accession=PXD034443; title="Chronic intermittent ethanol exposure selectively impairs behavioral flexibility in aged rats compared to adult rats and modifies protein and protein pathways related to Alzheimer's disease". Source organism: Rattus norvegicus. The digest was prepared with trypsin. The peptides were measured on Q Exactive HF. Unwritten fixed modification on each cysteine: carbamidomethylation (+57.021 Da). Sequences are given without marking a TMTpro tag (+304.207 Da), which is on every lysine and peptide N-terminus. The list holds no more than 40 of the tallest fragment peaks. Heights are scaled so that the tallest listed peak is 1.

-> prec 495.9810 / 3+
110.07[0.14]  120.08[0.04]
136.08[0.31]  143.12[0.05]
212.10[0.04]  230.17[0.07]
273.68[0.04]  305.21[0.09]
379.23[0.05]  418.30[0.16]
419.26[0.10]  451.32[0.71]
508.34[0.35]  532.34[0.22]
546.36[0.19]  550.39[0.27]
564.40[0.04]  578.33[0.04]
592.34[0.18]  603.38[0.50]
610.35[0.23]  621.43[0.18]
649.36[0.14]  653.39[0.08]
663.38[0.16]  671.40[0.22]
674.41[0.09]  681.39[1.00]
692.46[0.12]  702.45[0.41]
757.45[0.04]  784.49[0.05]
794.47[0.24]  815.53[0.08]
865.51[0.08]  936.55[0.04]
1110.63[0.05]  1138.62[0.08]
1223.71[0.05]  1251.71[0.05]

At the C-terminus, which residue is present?
Lysine, K.

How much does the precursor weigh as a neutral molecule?
The calculation (m/z − 1.00728) × 3 returns 1484.921 Da.

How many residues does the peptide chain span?
9 amino acid residues.

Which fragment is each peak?
y1 +K (451.32), y2 +V (550.39), y3 +A (621.43), y4 +A (692.46), b3 +FGT (610.35), b4 +A (681.39), b5 +I (794.47), b6 +A (865.51), b7 +A (936.55), b3-18 (592.34), b4-18 (663.38), a4 (653.39), F immonium (120.08), intact tag (305.21)

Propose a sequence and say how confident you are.
FGTAIAAVK
Assignment confidence: high, 99%

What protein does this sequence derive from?
Integrin alpha-1 (Itga1, P18614), residues 570 to 578.

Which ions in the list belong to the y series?
y1, y2, y3 and y4.

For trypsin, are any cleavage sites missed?
There are none.

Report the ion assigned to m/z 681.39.
m/z 681.39 is b4: the first 4 residues (FGTA), charge 1+.